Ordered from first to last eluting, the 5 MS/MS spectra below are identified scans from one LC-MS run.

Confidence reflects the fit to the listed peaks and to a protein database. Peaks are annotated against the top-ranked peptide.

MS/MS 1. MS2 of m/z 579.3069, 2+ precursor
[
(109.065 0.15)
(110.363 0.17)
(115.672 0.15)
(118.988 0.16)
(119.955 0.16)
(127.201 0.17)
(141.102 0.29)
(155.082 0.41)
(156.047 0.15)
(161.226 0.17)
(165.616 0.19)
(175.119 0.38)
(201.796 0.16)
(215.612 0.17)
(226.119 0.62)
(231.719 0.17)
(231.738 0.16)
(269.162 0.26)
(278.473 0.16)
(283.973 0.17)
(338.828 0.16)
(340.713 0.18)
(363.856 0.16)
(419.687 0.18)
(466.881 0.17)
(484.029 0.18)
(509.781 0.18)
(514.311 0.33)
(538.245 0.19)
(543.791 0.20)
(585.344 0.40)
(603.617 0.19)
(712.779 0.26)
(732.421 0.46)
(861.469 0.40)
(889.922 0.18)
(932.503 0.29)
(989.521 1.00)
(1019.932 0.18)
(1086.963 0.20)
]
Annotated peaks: 141.102 [a2] | 155.082 [int. PG] | 175.119 [y1] | 226.119 [b3] | 514.311 [y4] | 543.791 [y10^2] | 585.344 [y5] | 732.421 [y6] | 861.469 [y7] | 932.503 [y8] | 989.521 [y9]
Call: APGAEFAPNKR
Match confidence: 99%
Mods: none
Chemical formula: C51H80N16O15
Intensity explained: 48%
Bond coverage: 8 of 10

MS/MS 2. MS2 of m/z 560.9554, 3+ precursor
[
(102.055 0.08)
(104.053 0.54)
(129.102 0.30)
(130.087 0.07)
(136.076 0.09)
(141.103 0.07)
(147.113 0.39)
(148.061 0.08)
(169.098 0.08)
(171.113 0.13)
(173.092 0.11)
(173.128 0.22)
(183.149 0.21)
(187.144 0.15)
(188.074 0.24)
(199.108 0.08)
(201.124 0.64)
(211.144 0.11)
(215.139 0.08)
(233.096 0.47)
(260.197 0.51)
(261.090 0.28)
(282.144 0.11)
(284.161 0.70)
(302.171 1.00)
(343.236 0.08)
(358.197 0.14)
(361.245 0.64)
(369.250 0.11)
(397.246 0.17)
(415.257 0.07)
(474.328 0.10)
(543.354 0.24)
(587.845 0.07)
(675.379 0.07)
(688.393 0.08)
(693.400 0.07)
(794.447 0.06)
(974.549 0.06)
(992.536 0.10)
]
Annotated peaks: 102.055 [Imm-E] | 104.053 [Imm-M] | 136.076 [Imm-Y] | 148.061 [y1] | 233.096 [a2] | 261.090 [b2] | 358.197 [y3] | 675.379 [y12^2] | 688.393 [y6]
Call: MEAPTTAYKKTTPIE
Match confidence: 90%
Mods: none
Chemical formula: C74H121N17O25S
Intensity explained: 21%
Bond coverage: 5 of 14

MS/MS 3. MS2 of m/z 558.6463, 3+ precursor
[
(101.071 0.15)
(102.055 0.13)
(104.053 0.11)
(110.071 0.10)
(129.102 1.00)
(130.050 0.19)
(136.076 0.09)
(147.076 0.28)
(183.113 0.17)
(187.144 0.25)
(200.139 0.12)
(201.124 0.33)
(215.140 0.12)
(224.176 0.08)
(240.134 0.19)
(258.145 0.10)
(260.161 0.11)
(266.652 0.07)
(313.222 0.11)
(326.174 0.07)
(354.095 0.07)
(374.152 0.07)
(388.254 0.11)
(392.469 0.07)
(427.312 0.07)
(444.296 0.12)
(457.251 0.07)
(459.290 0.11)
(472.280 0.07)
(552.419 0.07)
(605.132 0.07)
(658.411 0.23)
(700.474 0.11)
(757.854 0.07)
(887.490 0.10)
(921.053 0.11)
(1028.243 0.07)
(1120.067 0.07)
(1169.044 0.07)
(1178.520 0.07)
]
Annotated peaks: 101.071 [Imm-Q] | 102.055 [Imm-E] | 104.053 [Imm-M] | 130.050 [y1-NH3] | 147.076 [y1] | 240.134 [b2-H2O] | 258.145 [b2] | 260.161 [y2] | 313.222 [int. KLA] | 374.152 [int. MNQ] | 388.254 [y3] | 459.290 [y4] | 472.280 [b4] | 700.474 [y6]
Call: KETIMNQEKLAKLQ
Match confidence: 99%
Mods: none
Chemical formula: C72H128N20O23S
Intensity explained: 33%
Bond coverage: 7 of 13

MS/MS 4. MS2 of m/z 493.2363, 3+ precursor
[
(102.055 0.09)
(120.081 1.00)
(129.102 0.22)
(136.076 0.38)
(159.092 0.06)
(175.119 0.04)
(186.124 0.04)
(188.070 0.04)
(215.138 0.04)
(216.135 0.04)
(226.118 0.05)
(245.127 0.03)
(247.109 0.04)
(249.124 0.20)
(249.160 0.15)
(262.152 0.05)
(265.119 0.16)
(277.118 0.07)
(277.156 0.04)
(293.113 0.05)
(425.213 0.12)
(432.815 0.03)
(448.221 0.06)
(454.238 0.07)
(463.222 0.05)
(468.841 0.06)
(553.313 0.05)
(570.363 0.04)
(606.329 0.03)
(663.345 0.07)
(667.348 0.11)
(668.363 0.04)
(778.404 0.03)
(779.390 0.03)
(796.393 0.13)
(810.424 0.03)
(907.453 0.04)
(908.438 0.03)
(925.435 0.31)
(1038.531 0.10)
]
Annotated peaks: 102.055 [Imm-E] | 120.081 [Imm-F] | 136.076 [Imm-Y] | 175.119 [y1] | 245.127 [y2-NH3] | 249.124 [a2] | 262.152 [y2] | 265.119 [int. EY-CO] | 277.118 [b2] | 277.156 [y4^2] | 293.113 [int. EY] | 425.213 [y3] | 463.222 [y7^2] | 553.313 [y4] | 667.348 [y5] | 796.393 [y6] | 925.435 [y7] | 1038.531 [y8]
Call: FEYIEENKYSR
Match confidence: 99%
Mods: none
Chemical formula: C67H96N16O22
Intensity explained: 71%
Bond coverage: 9 of 10

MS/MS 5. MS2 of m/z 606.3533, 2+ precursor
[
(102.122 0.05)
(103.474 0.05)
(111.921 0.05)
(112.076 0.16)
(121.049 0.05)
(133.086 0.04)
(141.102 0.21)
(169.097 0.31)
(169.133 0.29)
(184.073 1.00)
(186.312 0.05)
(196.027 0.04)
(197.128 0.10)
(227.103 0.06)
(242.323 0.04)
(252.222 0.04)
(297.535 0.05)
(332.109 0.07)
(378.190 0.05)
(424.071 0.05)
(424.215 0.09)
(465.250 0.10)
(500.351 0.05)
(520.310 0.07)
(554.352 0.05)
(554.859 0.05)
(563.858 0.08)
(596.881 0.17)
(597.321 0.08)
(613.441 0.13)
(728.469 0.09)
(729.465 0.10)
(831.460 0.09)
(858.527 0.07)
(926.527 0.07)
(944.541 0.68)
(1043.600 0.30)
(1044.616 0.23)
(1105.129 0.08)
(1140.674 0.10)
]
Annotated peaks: 141.102 [a2] | 169.097 [b2] | 332.109 [int. SED] | 500.351 [y4] | 613.441 [y5] | 728.469 [y6] | 926.527 [y8-H2O] | 944.541 [y8] | 1043.600 [y9] | 1140.674 [y10]
Call: APVSEDLVIRL
Match confidence: 99%
Mods: none
Chemical formula: C54H94N14O17
Intensity explained: 37%
Bond coverage: 6 of 10

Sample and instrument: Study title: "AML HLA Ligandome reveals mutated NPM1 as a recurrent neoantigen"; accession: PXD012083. Biological source: Homo sapiens. The sample: material: peripheral blood mononuclear cells; clinical group: acute myeloid leukemia; extract: HLA-bound peptides (immunoprecipitation). No enzymatic digestion preceded the measurement of these peptides. Fragmentation technique: HCD.